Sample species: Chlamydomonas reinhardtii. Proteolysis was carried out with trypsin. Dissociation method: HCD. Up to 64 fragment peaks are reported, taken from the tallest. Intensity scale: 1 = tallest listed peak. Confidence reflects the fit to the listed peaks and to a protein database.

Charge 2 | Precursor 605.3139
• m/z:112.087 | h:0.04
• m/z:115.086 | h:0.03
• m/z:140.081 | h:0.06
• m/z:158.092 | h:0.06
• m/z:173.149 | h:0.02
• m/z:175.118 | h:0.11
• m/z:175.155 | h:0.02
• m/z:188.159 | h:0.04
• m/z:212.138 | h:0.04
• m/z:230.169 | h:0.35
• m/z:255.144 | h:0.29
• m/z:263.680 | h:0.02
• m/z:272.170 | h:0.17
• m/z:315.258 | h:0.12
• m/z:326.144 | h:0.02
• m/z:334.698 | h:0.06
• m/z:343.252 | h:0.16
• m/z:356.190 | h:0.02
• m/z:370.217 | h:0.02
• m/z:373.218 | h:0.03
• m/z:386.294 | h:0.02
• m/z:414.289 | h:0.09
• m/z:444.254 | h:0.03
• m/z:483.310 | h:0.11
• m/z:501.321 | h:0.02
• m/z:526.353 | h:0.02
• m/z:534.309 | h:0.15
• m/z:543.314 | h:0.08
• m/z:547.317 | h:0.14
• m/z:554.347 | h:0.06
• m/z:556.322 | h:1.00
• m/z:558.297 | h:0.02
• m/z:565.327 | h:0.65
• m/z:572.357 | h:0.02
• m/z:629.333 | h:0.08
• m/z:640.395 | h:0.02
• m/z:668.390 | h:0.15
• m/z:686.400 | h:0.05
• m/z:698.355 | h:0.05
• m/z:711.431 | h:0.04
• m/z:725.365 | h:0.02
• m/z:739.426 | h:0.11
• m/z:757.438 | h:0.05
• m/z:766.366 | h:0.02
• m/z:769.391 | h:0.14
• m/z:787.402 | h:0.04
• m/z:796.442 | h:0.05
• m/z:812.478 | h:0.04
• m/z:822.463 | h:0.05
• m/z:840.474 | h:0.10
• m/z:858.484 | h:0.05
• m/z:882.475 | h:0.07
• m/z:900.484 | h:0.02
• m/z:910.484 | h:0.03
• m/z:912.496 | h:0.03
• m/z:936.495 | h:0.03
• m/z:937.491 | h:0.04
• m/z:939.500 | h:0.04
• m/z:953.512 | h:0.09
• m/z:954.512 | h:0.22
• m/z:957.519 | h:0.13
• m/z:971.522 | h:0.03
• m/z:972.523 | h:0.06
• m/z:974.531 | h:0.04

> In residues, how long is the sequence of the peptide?
Its length is 9 residues.

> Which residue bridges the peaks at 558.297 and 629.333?
The distance between the peaks is 71.036, which fits the residue mass of alanine (A), 71.037.

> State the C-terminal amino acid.
Arginine, symbol R.

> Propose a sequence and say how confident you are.
(tmt)-LAS(ph)ANATPR
Confidence in the match: 99%

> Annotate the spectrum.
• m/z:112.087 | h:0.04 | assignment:immonium R-NH3
• m/z:115.086 | h:0.03 | assignment:unknown
• m/z:140.081 | h:0.06 | assignment:unknown
• m/z:158.092 | h:0.06 | assignment:y1-NH3
• m/z:173.149 | h:0.02 | assignment:unknown
• m/z:175.118 | h:0.11 | assignment:y1
• m/z:175.155 | h:0.02 | assignment:unknown
• m/z:188.159 | h:0.04 | assignment:unknown
• m/z:212.138 | h:0.04 | assignment:unknown
• m/z:230.169 | h:0.35 | assignment:whole tag
• m/z:255.144 | h:0.29 | assignment:y2-NH3
• m/z:263.680 | h:0.02 | assignment:unknown
• m/z:272.170 | h:0.17 | assignment:y2
• m/z:315.258 | h:0.12 | assignment:a1
• m/z:326.144 | h:0.02 | assignment:unknown
• m/z:334.698 | h:0.06 | assignment:unknown
• m/z:343.252 | h:0.16 | assignment:b1
• m/z:356.190 | h:0.02 | assignment:y3-NH3
• m/z:370.217 | h:0.02 | assignment:unknown
• m/z:373.218 | h:0.03 | assignment:y3
• m/z:386.294 | h:0.02 | assignment:a2
• m/z:414.289 | h:0.09 | assignment:b2
• m/z:444.254 | h:0.03 | assignment:y4
• m/z:483.310 | h:0.11 | assignment:b3-H3PO4
• m/z:501.321 | h:0.02 | assignment:unknown
• m/z:526.353 | h:0.02 | assignment:unknown
• m/z:534.309 | h:0.15 | assignment:unknown
• m/z:543.314 | h:0.08 | assignment:unknown
• m/z:547.317 | h:0.14 | assignment:unknown
• m/z:554.347 | h:0.06 | assignment:b4-H3PO4
• m/z:556.322 | h:1.00 | assignment:prec-H3PO4²⁺
• m/z:558.297 | h:0.02 | assignment:y5
• m/z:565.327 | h:0.65 | assignment:unknown
• m/z:572.357 | h:0.02 | assignment:unknown
• m/z:629.333 | h:0.08 | assignment:y6
• m/z:640.395 | h:0.02 | assignment:unknown
• m/z:668.390 | h:0.15 | assignment:b5-H3PO4
• m/z:686.400 | h:0.05 | assignment:unknown
• m/z:698.355 | h:0.05 | assignment:y7-H3PO4
• m/z:711.431 | h:0.04 | assignment:unknown
• m/z:725.365 | h:0.02 | assignment:unknown
• m/z:739.426 | h:0.11 | assignment:b6-H3PO4
• m/z:757.438 | h:0.05 | assignment:unknown
• m/z:766.366 | h:0.02 | assignment:b5
• m/z:769.391 | h:0.14 | assignment:y8-H3PO4
• m/z:787.402 | h:0.04 | assignment:unknown
• m/z:796.442 | h:0.05 | assignment:unknown
• m/z:812.478 | h:0.04 | assignment:unknown
• m/z:822.463 | h:0.05 | assignment:unknown
• m/z:840.474 | h:0.10 | assignment:b7-H3PO4
• m/z:858.484 | h:0.05 | assignment:unknown
• m/z:882.475 | h:0.07 | assignment:unknown
• m/z:900.484 | h:0.02 | assignment:unknown
• m/z:910.484 | h:0.03 | assignment:unknown
• m/z:912.496 | h:0.03 | assignment:unknown
• m/z:936.495 | h:0.03 | assignment:unknown
• m/z:937.491 | h:0.04 | assignment:unknown
• m/z:939.500 | h:0.04 | assignment:unknown
• m/z:953.512 | h:0.09 | assignment:unknown
• m/z:954.512 | h:0.22 | assignment:unknown
• m/z:957.519 | h:0.13 | assignment:unknown
• m/z:971.522 | h:0.03 | assignment:unknown
• m/z:972.523 | h:0.06 | assignment:unknown
• m/z:974.531 | h:0.04 | assignment:unknown